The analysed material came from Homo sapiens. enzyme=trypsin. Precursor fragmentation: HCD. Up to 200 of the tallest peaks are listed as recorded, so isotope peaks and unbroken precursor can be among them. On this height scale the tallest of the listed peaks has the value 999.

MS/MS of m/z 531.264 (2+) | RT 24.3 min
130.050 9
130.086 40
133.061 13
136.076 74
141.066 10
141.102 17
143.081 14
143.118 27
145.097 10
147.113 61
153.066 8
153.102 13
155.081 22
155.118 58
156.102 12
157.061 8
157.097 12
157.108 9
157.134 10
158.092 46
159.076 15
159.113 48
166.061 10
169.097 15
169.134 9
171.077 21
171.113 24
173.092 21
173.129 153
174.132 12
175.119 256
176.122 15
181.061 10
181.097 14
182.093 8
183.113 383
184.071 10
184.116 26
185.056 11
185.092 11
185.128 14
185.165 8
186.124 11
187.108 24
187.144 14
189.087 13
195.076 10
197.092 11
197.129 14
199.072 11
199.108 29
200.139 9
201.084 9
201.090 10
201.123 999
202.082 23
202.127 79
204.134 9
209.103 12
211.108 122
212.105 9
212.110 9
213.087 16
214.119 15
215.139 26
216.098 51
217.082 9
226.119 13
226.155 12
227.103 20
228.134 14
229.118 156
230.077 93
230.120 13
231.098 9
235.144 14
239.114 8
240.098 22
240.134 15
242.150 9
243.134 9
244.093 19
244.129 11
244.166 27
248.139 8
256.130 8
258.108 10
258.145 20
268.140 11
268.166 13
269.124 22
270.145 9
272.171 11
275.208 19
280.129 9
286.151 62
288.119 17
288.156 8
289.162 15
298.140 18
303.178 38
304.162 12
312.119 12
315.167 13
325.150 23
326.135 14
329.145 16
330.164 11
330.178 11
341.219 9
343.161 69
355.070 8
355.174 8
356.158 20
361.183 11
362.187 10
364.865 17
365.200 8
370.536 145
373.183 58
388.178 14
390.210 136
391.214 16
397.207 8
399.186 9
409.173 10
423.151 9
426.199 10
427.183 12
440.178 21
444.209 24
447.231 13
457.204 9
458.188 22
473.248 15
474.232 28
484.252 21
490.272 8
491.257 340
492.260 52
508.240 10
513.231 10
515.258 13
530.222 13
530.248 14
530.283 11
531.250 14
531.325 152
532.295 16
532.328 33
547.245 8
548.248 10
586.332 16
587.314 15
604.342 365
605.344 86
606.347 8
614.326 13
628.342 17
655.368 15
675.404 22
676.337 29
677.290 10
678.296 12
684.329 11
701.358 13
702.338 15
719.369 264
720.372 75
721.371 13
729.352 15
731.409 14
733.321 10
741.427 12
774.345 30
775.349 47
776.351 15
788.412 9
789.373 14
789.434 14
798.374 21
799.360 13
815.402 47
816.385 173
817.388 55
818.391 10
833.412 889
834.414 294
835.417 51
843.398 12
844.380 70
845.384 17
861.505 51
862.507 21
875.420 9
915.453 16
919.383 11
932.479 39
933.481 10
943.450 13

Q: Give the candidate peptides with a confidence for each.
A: (+42.01)-SVNDLTSQR (99%)

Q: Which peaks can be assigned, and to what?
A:
130.050: b1
157.108: y1-H2O
158.092: y1-NH3
171.077: internal TS-H2O
175.119: y1
176.122: y1 isotope
186.124: internal VN-CO
187.144: internal LT-CO
189.087: internal TS
197.129: internal LT-H2O
201.123: a2
202.082: internal ND-CO
202.127: a2 isotope
211.108: b2-H2O
212.110: b2-H2O isotope
214.119: internal VN
215.139: internal LT
216.098: internal SQ
229.118: b2
230.077: internal ND
230.120: b2 isotope
286.151: y2-NH3
303.178: y2
315.167: a3
325.150: b3-H2O
326.135: b3-NH3
329.145: internal VND
330.164: internal DLT
343.161: b3
373.183: y3-NH3
390.210: y3
391.214: y3 isotope
440.178: b4-H2O
444.209: internal NDLT
458.188: b4
473.248: y4-H2O
474.232: y4-NH3
491.257: y4
492.260: y4 isotope
586.332: y5-H2O
587.314: y5-NH3
604.342: y5
605.344: y5 isotope
606.347: y5 2nd isotope
701.358: y6-H2O
702.338: y6-NH3
719.369: y6
720.372: y6 isotope
721.371: y6 2nd isotope
815.402: y7-H2O
816.385: y7-NH3
817.388: y7-NH3 isotope
818.391: y7-NH3 2nd isotope
833.412: y7
834.414: y7 isotope
835.417: y7 2nd isotope
915.453: y8-NH3
932.479: y8
933.481: y8 isotope

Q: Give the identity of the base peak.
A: m/z 201.123 represents a2, namely the first 2 residues (SV), charge 1+, minus CO.

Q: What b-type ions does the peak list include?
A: b1, b2, b3 and b4.

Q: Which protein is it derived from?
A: Myosin-7 (MYH7, P12883), residues 1269 to 1277.

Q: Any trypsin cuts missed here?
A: Missed cleavages: none.